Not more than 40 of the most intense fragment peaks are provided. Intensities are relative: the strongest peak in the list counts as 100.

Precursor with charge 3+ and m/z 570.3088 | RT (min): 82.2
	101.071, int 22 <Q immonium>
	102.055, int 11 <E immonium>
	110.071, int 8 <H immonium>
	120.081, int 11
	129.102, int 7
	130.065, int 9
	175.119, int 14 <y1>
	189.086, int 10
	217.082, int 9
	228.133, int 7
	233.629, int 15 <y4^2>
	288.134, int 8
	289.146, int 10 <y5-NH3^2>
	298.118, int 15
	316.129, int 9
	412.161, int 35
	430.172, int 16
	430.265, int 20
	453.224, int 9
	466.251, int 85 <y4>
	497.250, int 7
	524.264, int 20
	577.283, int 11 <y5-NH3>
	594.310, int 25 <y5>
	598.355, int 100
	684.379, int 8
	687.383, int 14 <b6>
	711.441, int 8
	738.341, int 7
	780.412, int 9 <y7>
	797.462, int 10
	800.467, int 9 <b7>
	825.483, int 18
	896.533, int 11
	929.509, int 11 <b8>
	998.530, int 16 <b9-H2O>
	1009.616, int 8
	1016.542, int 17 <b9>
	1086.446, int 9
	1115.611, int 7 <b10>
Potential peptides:
1. LPHPEILESVQPGHR (confidence 0.99)
Calculated mass: 1707.9057 Da
Error: -0.6 ppm
Peptide ends: one end was not made by the enzyme
Residues the ladder does not order: L1-I6, P12-H14

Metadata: Proteins were subjected to digestion with trypsin. Fragmentation by HCD; spectra measured on Orbitrap Exploris 480.